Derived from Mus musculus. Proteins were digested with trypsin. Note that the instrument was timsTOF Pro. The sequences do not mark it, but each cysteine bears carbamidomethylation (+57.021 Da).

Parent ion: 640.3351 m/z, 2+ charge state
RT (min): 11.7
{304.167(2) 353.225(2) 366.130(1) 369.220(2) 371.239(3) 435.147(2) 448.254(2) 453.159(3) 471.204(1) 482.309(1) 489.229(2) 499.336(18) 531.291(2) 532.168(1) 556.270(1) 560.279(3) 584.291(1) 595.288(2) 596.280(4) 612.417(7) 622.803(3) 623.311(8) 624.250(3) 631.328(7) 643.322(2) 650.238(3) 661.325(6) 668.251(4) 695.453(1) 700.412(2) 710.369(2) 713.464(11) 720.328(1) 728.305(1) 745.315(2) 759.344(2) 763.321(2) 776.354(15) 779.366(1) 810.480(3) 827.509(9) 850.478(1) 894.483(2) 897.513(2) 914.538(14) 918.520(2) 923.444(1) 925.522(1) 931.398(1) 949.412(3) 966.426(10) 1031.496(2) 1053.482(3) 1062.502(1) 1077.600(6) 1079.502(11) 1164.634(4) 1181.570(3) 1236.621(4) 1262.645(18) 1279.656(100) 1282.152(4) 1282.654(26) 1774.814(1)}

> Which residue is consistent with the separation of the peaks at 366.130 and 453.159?
Observed 87.029, residue mass 87.032, matched to serine (S).

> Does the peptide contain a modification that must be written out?
No.

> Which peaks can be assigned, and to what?
499.336 y4; 612.417 y5; 713.464 y6; 827.509 y7; 914.538 y8; 1077.600 y9; 1164.634 y10; 366.130 b3; 453.159 b4; 668.251 b6; 482.309 y4-NH3; 695.453 y6-H2O; 810.480 y7-NH3; 897.513 y8-NH3; 435.147 b4-H2O; 650.238 b6-H2O; 763.321 b7-H2O; 631.328 p-H2O^2; 1279.656 p

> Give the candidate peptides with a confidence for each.
#1 DSYSNTLPVRK (prob. 0.99)

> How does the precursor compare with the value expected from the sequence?
That is an error of -0.9 ppm, since the calculated m/z is 640.3357.

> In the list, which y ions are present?
y4, y5, y6, y7, y8, y9 and y10.